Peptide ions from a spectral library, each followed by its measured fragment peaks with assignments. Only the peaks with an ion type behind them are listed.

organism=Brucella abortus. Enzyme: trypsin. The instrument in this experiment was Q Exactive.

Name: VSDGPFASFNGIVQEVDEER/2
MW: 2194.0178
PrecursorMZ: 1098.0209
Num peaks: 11
304.161 15 y2
433.204 18 y3
548.232 17 y4
647.302 13 y5
904.392 36 y7
1003.466 69 y8
1173.562 55 y10
1287.618 66 y11
1434.676 57 y12
1521.724 100 y13
1592.751 48 y14
Match confidence: firm, 99%

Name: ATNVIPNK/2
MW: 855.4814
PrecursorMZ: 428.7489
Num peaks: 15
129.103 15 y1-H2O
130.087 3 y1-NH3
145.097 21 a2
147.113 3 y1
155.081 4 b2-H2O
173.092 11 b2
261.156 12 y2
269.125 7 b3-H2O
287.135 3 b3
340.200 8 y3-H2O
358.209 100 y3
386.206 8 b4
471.293 21 y4
570.361 6 y5
684.407 13 y6
Match confidence: firm, 99%

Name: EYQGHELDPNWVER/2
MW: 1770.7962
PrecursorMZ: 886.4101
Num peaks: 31
167.093 2 internal-GH-CO
175.120 10 y1
195.089 2 internal-GH
265.119 6 a2
267.110 3 internal-HE
304.162 3 y2
324.132 2 internal-GHE
495.220 2 internal-HELD
587.259 7 a5
597.243 6 b5-H2O
615.253 8 b5
647.816 9 y10 2+
676.330 2 y11 2+
716.303 2 a6
726.283 3 b6-H2O
727.277 2 b6-NH3
731.844 8 y12-NH3 2+
740.357 3 y12 2+
744.296 10 b6
783.381 3 y6-NH3
800.408 100 y6
839.360 2 b7-H2O
857.389 2 b7
877.406 14 precursor-H2O 2+
915.438 14 y7
954.392 9 b8-H2O
972.407 16 b8
1028.518 18 y8
1157.564 19 y9
1294.613 8 y10
1351.638 10 y11
Match confidence: firm, 99%